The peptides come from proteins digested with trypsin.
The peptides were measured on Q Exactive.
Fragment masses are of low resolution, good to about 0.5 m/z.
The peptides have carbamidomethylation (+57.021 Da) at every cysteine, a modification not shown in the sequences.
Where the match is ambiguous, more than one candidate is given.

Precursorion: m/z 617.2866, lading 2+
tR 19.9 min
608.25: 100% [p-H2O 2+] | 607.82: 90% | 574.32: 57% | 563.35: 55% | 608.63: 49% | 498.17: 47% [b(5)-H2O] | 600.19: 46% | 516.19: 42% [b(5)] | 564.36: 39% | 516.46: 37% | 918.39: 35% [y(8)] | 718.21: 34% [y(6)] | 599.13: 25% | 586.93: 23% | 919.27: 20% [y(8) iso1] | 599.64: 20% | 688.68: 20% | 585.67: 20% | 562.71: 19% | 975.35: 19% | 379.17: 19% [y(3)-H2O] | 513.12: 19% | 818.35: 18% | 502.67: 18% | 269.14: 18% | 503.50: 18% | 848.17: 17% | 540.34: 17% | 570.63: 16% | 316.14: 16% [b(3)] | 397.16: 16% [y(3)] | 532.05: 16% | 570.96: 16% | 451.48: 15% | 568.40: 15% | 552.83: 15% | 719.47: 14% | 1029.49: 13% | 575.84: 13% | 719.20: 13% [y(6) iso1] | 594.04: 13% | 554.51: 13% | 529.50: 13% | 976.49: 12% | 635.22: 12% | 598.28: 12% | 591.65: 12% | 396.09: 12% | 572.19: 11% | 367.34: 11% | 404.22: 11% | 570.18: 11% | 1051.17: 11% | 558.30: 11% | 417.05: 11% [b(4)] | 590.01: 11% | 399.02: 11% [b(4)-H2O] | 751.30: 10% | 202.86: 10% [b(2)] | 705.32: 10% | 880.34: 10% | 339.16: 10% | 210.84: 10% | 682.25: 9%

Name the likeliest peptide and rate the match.
SDITVM[Oxidation]SSSYK
How sure: high

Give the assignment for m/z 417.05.
m/z 417.05 is b(4): the first 4 residues (SDIT), charge 1+.

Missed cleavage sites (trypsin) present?
There are none.

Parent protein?
PRIT domain-containing protein (A0AAU7BBB6), residues 1019 to 1029.